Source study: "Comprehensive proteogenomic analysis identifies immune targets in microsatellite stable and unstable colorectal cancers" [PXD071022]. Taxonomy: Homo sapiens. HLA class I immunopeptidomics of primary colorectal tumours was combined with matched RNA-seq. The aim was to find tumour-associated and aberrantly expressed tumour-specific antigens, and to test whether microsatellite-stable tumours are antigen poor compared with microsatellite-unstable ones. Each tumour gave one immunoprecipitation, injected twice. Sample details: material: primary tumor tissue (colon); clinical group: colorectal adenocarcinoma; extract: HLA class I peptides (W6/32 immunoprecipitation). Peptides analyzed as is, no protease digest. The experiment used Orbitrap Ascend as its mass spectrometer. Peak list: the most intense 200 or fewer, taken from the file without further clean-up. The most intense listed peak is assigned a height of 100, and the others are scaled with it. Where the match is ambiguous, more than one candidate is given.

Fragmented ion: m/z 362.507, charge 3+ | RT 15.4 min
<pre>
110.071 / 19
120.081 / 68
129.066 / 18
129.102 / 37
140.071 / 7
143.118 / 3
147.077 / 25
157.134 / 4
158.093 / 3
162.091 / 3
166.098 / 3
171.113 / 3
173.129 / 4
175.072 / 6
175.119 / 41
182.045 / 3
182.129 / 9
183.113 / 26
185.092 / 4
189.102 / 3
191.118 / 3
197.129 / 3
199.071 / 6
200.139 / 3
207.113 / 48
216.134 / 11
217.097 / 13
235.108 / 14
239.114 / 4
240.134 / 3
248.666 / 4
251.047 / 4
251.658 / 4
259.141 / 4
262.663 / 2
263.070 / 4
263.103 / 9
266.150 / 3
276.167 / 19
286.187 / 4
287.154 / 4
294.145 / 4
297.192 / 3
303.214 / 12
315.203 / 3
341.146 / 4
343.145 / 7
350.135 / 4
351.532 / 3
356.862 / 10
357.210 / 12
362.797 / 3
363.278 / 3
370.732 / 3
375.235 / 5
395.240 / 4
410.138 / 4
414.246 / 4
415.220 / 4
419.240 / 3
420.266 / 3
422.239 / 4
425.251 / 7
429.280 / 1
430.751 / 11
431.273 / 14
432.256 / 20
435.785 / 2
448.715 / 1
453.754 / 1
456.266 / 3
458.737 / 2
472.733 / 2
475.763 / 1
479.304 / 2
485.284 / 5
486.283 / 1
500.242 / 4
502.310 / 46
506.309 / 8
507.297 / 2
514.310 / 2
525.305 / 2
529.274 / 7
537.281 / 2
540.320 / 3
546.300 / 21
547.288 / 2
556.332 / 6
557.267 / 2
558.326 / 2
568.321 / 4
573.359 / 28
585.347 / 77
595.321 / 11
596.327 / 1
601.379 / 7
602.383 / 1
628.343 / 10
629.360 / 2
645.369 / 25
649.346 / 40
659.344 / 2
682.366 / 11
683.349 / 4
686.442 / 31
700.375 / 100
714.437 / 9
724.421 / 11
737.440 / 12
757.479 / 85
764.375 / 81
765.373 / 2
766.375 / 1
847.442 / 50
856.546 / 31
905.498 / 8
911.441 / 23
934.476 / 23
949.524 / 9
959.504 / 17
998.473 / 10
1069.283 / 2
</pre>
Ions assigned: 175.119 = y1; 303.214 = y2; 431.273 = y3; 502.310 = y4; 251.658 = y4^2; 649.346 = y5; 764.375 = y6; 911.441 = y7; 998.473 = y8; 175.072 = b2; 158.093 = y1-NH3; 286.187 = y2-NH3; 414.246 = y3-NH3; 485.284 = y4-NH3; 585.347 = y5-CH4SO; 700.375 = y6-CH4SO; 847.442 = y7-CH4SO; 934.476 = y8-CH4SO; 147.077 = a2; 294.145 = a3; 350.135 = int SFD; 410.138 = int FDM[Oxidation]; 120.081 = F immonium; 486.283 = y4-NH3 iso1; 765.373 = y6 iso1; 766.375 = y6 iso2
Candidates, best first:
  SSFDM[Oxidation]AQKR 99%
Modifications: oxidation on M5
Molecular formula: C44H72N14O16S
Intensity explained: 45%
From protein: Regulator of G-protein signaling 5 (RGS5, O15539)
Protein positions: 149-157
Organism: Homo sapiens
Measured neutral mass: 1084.499 Da
Probably co-isolated: QVSKVNGVTR (3+, m/z 363.21): 276.167 = y2; 375.235 = y3; 432.256 = y4; 546.300 = y5; 645.369 = y6